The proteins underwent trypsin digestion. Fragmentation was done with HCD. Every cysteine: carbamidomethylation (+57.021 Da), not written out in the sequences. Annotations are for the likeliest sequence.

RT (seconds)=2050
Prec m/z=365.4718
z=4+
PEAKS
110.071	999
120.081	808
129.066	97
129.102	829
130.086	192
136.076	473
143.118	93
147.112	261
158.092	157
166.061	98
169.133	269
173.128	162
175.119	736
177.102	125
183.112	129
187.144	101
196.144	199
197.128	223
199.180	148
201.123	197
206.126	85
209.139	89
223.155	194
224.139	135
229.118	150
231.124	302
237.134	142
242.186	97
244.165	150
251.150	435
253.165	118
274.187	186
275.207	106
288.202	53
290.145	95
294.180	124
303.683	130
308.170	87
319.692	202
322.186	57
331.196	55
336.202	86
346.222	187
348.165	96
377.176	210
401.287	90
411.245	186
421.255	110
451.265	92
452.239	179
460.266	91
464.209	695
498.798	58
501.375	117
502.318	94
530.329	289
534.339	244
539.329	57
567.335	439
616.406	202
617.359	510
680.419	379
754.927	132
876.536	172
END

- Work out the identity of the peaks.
  110.071 = Imm-H; 120.081 = Imm-F; 175.119 = y1; 567.335 = y5; 680.419 = y6; 274.187 = y2; 411.245 = y3; 876.536 = y8; 158.092 = y1-NH3; 143.118 = a2; 336.202 = internal VHV; 206.126 = y3++

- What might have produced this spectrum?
  LGFKHPVIGVHVR [0.99]